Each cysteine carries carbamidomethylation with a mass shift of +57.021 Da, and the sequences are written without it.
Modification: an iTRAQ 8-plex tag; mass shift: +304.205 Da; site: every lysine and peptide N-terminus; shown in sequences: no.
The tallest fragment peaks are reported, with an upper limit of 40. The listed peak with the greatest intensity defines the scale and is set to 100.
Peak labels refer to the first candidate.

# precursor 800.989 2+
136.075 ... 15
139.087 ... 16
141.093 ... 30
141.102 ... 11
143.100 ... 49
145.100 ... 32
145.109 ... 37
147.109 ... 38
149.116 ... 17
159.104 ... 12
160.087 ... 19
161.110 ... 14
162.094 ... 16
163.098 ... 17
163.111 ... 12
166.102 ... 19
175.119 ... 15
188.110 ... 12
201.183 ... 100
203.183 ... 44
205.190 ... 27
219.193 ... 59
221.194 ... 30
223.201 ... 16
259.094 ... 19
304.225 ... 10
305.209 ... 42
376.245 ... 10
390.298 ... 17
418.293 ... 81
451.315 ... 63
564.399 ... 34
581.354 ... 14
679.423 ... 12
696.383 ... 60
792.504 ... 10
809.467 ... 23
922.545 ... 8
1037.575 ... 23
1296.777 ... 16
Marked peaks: 451.315 -> y1 +K | 564.399 -> y2 +I | 679.423 -> y3 +D | 792.504 -> y4 +L | 418.293 -> b1 +I | 581.354 -> b2 +Y | 696.383 -> b3 +D | 809.467 -> b4 +I | 922.545 -> b5 +L | 1037.575 -> b6 +D | 390.298 -> a1 | 136.075 -> imm. Y | 305.209 -> cleaved tag
Interpretation: IYDILDIK - 99%
Mods: only the fixed ones; Monoisotopic mass: 1599.9697 Da; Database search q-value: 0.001; Source protein: Arginine--tRNA ligase (argS, B0JLI8); Position in protein: 249-256; Order not shown by the fragments: none

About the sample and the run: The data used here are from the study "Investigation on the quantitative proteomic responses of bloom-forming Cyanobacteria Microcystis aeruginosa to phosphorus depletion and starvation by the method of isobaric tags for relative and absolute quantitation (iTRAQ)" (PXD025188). The sample derives from Microcystis aeruginosa. Sample details: strain: FACHB-905; material: cells; medium: BG-11 with varied phosphorus; time: 7 days; mixed conditions: phosphorus 5.4 mg/L (2 replicates), 0.054 mg/L (3 replicates), 0 mg/L (3 replicates); fraction: SCX fraction 6. Proteins were cut into peptides with trypsin. Instrument: Q Exactive HF; fragmentation: HCD.